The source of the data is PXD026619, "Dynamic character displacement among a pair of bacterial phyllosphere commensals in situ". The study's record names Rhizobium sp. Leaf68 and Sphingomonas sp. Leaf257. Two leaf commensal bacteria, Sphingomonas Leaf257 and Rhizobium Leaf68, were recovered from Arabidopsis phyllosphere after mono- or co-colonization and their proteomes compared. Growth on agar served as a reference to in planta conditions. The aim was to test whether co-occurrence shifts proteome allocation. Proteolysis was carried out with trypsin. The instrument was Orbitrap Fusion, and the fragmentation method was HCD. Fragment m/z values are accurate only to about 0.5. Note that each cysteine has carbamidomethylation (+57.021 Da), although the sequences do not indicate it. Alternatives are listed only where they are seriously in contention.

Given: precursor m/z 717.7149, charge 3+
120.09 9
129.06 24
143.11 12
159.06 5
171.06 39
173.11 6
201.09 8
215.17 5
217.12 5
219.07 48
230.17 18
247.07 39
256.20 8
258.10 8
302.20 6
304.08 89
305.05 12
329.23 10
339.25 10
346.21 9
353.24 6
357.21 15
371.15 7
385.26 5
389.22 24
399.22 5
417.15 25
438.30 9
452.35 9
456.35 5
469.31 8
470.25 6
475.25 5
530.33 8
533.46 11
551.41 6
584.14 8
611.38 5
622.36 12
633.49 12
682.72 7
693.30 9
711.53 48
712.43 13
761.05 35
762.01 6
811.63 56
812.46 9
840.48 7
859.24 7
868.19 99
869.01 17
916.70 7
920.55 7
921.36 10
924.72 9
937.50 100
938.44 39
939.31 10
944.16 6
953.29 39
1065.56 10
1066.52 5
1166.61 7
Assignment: DMGILTVGVVTKPFAFEGNR - very strong, 99%
PTMs: none
Molecular formula: C97H155N25O28S
Intensity explained: 70%
Cleavages seen: 16 of 19
Measured neutral mass: 2150.123 Da
Peak identities: y8 at 937.50, y16²⁺ at 868.19, b3 at 304.08, y15²⁺ at 811.63, y13²⁺ at 711.53, a2 at 219.07, y8 M+1 at 938.44, b2 at 247.07, y18²⁺ at 953.29, y14²⁺ at 761.05, b4 at 417.15, a4 at 389.22, y11²⁺ at 633.49, y5 at 622.36, y9²⁺ at 533.46, y3-NH3 at 329.23, y9 at 1065.56, Imm-F at 120.09, y17²⁺ at 924.72, y6 at 693.30, y3 at 346.21, b5 at 530.33, y8²⁺ at 469.31, y12²⁺ at 682.72, y10 at 1166.61, y7 at 840.48, y18-H2O²⁺ at 944.16, y9 M+1 at 1066.52, y4 at 475.25, b4-H2O at 399.22